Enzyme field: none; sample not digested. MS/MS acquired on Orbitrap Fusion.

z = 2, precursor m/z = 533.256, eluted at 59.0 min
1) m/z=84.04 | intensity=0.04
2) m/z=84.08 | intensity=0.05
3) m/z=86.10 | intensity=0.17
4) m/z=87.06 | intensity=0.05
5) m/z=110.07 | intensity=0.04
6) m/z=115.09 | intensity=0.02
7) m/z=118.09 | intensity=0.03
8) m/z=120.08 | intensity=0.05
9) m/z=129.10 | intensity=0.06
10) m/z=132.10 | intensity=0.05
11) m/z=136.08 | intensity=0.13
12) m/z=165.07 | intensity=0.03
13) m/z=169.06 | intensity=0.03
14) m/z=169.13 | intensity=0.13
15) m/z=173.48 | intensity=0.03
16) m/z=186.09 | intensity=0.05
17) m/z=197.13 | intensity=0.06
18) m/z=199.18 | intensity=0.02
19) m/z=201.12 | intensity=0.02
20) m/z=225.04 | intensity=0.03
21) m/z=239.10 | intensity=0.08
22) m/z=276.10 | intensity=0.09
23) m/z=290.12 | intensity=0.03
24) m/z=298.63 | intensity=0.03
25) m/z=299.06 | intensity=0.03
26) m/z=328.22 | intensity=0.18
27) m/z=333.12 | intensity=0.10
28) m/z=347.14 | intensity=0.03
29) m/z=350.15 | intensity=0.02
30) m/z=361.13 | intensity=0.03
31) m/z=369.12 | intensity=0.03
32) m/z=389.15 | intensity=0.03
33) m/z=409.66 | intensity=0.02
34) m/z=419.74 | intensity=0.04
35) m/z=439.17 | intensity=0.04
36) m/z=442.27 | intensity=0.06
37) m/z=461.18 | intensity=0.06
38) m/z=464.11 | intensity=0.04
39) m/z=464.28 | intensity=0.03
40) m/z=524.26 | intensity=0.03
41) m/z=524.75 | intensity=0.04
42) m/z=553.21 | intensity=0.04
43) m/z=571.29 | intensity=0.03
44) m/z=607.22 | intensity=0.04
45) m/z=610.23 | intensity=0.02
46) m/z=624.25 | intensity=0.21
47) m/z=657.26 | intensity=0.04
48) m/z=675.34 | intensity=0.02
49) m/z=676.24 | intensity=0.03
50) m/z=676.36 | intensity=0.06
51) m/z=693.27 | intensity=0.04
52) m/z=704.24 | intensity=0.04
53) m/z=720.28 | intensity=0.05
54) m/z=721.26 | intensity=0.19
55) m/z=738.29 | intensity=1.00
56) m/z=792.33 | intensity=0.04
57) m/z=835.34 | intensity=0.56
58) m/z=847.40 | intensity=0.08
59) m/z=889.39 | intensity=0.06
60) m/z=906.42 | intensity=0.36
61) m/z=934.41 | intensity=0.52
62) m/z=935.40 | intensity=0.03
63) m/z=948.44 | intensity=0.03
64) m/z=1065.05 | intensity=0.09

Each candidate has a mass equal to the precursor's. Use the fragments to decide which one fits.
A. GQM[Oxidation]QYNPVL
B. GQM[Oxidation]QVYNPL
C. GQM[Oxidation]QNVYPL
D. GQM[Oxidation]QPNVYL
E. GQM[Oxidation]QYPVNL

A, which is GQM[Oxidation]QYNPVL. Matched b and y ions per candidate: 10 for A, 5 for B, 5 for C, 5 for D and 7 for E.

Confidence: firm, 99%
Fragment matches:
84.04 imm Q-NH3
86.10 imm L/I
87.06 imm N
132.10 y1
136.08 imm Y
169.06 b2-NH3
169.13 internal-PV-CO
186.09 b2
197.13 internal-PV
276.10 internal-QM[Oxidation]
328.22 y3
333.12 b3
439.17 internal-M[Oxidation]QY
442.27 y4
461.18 b4
524.75 p-NH3++
553.21 internal-M[Oxidation]QYN
607.22 b5-NH3
624.25 b5
720.28 b6-H2O
721.26 b6-NH3
738.29 b6
835.34 b7
906.42 a8
934.41 b8